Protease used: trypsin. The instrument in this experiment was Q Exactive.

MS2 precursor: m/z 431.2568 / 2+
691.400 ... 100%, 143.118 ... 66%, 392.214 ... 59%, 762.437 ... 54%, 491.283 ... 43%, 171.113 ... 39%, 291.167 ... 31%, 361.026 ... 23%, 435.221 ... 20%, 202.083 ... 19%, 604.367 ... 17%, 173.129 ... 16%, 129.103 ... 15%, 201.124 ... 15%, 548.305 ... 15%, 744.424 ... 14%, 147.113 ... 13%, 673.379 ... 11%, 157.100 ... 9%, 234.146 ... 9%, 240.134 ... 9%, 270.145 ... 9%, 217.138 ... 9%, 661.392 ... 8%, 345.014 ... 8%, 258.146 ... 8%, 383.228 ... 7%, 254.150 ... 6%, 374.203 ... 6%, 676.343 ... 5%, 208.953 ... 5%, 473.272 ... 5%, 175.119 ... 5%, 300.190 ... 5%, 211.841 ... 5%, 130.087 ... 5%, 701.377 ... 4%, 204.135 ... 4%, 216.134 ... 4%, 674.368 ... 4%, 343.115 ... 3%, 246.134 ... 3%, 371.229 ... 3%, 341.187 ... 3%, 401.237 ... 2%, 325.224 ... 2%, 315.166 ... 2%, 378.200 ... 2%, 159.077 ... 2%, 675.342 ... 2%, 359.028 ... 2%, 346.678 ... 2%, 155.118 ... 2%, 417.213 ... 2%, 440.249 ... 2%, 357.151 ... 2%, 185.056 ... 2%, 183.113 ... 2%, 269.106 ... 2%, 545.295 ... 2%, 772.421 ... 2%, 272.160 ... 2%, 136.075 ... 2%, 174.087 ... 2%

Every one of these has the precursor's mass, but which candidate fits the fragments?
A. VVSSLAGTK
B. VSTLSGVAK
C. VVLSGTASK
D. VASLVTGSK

Which one? D, VASLVTGSK. A count of matched b and y ions gives 2 for A, 4 for B, 3 for C and 11 for D.

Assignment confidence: 99%
Identified fragments: y1 147.11, y2 234.15, y3 291.17, y4 392.21, y5 491.28, y6 604.37, y7 691.40, y8 762.44, b2 171.11, b3 258.15, b4 371.23, y1-H2O 129.10, y1-NH3 130.09, y2-H2O 216.13, y4-H2O 374.20, y5-H2O 473.27, y7-NH3 674.37, y8-H2O 744.42, b3-H2O 240.13, a2 143.12, internal AS 159.08, internal SL-CO 173.13, internal SL-H2O 183.11, internal SL 201.12, internal ASL-H2O 254.15, internal ASL 272.16, internal SLV 300.19, internal SLVT 401.24